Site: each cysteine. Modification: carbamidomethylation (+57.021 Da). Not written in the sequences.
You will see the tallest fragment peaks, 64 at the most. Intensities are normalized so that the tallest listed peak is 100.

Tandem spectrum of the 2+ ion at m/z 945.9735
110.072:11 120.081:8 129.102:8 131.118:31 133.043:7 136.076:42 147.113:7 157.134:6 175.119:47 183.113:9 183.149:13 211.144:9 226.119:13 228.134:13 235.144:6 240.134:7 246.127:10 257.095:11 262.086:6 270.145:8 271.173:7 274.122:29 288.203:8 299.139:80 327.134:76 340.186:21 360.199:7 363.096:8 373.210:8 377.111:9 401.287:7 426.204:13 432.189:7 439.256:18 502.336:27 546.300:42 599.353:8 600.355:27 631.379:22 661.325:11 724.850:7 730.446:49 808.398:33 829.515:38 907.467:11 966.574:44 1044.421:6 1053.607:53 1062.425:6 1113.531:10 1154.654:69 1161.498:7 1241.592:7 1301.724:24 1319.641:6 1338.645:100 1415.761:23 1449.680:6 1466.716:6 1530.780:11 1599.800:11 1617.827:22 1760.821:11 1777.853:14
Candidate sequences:
1) LCSDNFTSHVVETLLR (0.99)
Elemental formula: C81H131N23O27S | Calculated monoisotopic mass: 1889.9305 Da | Error: +1.0 ppm | Share of listed intensity explained: 44% | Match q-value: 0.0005
Identified fragments:
110.072 11 imm. H
120.081 8 imm. F
129.102 8 ?
131.118 31 ?
133.043 7 imm. C(cam)
136.076 42 ?
147.113 7 ?
157.134 6 ?
175.119 47 y1
183.113 9 ?
183.149 13 ?
211.144 9 ?
226.119 13 ?
228.134 13 ?
235.144 6 ?
240.134 7 ?
246.127 10 a2
257.095 11 ?
262.086 6 ?
270.145 8 ?
271.173 7 y2-NH3
274.122 29 b2
288.203 8 y2
299.139 80 ?
327.134 76 ?
340.186 21 ?
360.199 7 ?
363.096 8 CSD internal
373.210 8 ?
377.111 9 ?
401.287 7 y3
426.204 13 ?
432.189 7 ?
439.256 18 ?
502.336 27 y4
546.300 42 ?
599.353 8 ?
600.355 27 ?
631.379 22 y5
661.325 11 ?
724.850 7 ?
730.446 49 y6
808.398 33 ?
829.515 38 y7
907.467 11 ?
966.574 44 y8
1044.421 6 b9-H2O
1053.607 53 y9
1062.425 6 b9
1113.531 10 ?
1154.654 69 y10
1161.498 7 b10
1241.592 7 ?
1301.724 24 y11
1319.641 6 ?
1338.645 100 ?
1415.761 23 y12
1449.680 6 ?
1466.716 6 ?
1530.780 11 y13
1599.800 11 ?
1617.827 22 y14
1760.821 11 y15-NH3
1777.853 14 y15

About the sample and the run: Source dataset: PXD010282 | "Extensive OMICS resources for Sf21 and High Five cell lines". Species listed for the study: Spodoptera frugiperda and Trichoplusia ni. Sample conditions: strain: Sf21; material: cells; extract: tryptic peptides, high pH reversed-phase prefractionated; method: MaxQuant Andromeda peak list, HCD FTMS. The digest was prepared with trypsin. Processing: isotope clusters collapsed and converted to charge 1; other peaks left as measured.